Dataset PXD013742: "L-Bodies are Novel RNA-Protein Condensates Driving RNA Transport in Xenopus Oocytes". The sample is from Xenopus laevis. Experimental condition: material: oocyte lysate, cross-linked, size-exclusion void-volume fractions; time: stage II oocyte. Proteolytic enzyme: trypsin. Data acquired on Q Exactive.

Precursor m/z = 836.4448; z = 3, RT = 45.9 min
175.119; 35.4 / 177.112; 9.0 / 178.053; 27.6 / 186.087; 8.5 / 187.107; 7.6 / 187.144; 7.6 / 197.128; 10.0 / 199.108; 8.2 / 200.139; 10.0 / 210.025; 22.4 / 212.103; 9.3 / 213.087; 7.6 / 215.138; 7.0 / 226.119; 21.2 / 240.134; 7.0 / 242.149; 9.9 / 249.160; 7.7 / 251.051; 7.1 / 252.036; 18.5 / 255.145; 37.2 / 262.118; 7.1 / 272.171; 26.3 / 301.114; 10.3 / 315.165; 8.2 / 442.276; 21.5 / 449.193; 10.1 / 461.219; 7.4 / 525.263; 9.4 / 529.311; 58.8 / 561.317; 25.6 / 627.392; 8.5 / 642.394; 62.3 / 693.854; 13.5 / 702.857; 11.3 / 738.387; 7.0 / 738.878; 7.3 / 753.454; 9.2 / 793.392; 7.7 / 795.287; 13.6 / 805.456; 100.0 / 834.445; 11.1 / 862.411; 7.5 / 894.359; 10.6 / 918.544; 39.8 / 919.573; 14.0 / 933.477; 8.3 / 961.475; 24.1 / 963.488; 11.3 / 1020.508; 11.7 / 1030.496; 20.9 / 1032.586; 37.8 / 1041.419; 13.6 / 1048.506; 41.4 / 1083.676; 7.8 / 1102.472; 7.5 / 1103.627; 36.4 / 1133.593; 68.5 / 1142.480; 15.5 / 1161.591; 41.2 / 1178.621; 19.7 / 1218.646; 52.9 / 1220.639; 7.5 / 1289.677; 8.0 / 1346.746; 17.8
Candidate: VSFARPSSESIKDANLYISGLPR
P(correct): 0.99
Lower-ranked matches: nothing close
Mods: none; Molecular formula: C111H179N31O35; Calculated mass: 2506.3180 Da; Precursor mass error: -2.2 ppm; Backbone bonds with an ion: 15 of 22; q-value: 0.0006; Protein's organism: Xenopus laevis
Peak identities: 175.119 = y(1) | 272.171 = y(2) | 442.276 = y(4) | 529.311 = y(5) | 642.394 = y(6) | 805.456 = y(7) | 918.544 = y(8) | 1032.586 = y(9) | 1103.627 = y(10) | 1218.646 = y(11) | 1346.746 = y(12) | 187.107 = b(2) | 561.317 = b(5) | 961.475 = b(9) | 1048.506 = b(10) | 1161.591 = b(11) | 1289.677 = b(12) | 702.857 = b(13)++ | 738.387 = b(14)++ | 933.477 = b(17)++ | 255.145 = y(2)-NH3 | 1030.496 = b(10)-H2O | 693.854 = b(13)-H2O++ | 1020.508 = a(10) | 1133.593 = a(11) | 186.087 = int. AN | 301.114 = int. DAN | 315.165 = int. KDA